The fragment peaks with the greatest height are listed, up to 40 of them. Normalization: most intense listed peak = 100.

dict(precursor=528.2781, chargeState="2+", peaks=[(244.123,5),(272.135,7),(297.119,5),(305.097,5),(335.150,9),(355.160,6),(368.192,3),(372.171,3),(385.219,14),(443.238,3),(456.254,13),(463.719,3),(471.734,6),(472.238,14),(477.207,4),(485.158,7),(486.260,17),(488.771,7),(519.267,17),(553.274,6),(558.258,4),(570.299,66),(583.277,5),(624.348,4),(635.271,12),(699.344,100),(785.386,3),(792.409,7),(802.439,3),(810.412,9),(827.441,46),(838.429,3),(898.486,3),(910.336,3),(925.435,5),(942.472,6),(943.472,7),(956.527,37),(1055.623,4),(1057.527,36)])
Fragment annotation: y2+ +D(-h2o)R = 272.135 | y3+ +I = 385.219 | y4+ +A = 456.254 | y5+ +N = 570.299 | y6+ +E = 699.344 | y7+ +K = 827.441 | y8+ +D = 942.472 | y8++ = 471.734 | b4+ = 486.260 | y3-NH3+ = 368.192 | y5-NH3+ = 553.274 | y7-NH3+ = 810.412 | y8-NH3+ = 925.435 | b5-NH3+ = 583.277 | parent-H2O++ = 519.267 | y8+ isotope = 943.472
Best hit: LDKENAID(-h2o)R
Confidence: 70%
Close rivals: LDKENALD(-h2o)R, 15%
The I/L forms fit the peaks equally well.

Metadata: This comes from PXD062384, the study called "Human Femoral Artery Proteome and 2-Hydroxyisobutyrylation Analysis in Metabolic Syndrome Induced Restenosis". Species sampled: Homo sapiens. Proteins were proteolysed with trypsin. Acquisition instrument: timsTOF Pro. Note that fragments of known charge are reported as if singly charged.